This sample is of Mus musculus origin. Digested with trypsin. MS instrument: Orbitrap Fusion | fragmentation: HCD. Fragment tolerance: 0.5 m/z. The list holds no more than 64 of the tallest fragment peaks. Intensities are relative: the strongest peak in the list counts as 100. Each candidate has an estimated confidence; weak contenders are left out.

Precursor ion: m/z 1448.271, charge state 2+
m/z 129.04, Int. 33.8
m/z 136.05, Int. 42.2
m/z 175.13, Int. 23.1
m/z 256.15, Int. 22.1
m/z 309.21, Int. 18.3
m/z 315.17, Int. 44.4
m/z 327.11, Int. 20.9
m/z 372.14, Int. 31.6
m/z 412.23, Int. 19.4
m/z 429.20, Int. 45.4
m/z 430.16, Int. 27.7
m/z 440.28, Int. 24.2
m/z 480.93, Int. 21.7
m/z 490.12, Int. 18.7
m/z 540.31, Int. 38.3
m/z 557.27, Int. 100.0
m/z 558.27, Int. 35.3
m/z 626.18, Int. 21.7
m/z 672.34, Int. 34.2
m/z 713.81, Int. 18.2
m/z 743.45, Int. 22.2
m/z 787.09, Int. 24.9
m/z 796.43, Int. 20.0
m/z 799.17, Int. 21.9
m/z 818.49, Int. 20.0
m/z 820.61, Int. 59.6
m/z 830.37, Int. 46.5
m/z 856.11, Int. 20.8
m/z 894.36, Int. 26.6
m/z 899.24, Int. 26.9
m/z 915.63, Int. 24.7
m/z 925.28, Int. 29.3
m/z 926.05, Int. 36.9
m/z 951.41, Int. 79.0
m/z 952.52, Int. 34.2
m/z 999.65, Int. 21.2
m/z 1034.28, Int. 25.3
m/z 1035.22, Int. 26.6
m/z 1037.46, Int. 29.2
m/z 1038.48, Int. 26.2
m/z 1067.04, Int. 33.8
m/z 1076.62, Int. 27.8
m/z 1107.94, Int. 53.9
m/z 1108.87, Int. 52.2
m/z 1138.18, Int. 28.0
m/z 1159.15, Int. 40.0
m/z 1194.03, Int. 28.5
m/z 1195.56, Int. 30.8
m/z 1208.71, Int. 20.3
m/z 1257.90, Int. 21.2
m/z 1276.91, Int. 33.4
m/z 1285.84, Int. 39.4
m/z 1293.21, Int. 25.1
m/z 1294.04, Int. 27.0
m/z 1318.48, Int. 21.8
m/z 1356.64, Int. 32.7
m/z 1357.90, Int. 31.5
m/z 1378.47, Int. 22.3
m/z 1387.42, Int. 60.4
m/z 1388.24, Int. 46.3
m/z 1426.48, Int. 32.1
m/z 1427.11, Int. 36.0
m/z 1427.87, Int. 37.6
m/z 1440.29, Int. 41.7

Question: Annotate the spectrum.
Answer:
129.04 → y1-H2O+
136.05 → imm(Y)
256.15 → b3+
309.21 → b4-H2O+
315.17 → y3+
327.11 → b4+
372.14 → y4+
412.23 → a5+ or y5-NH3+
429.20 → y5+
440.28 → b5+
557.27 → y6+
558.27 → y6+ iso1
672.34 → y7+
743.45 → y8+
818.49 → b8+
830.37 → y9+
915.63 → b9+
1076.62 → y11+
1356.64 → b13+

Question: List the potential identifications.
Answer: AALALQSYPRPSTPAPVVFVSADQGGPAK (prob. 0.99)

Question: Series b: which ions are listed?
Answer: b3, b4, b5, b8, b9 and b13.

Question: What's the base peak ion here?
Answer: The signal at m/z 557.27 corresponds to y6+, namely the last 6 residues (QGGPAK), charge 1+.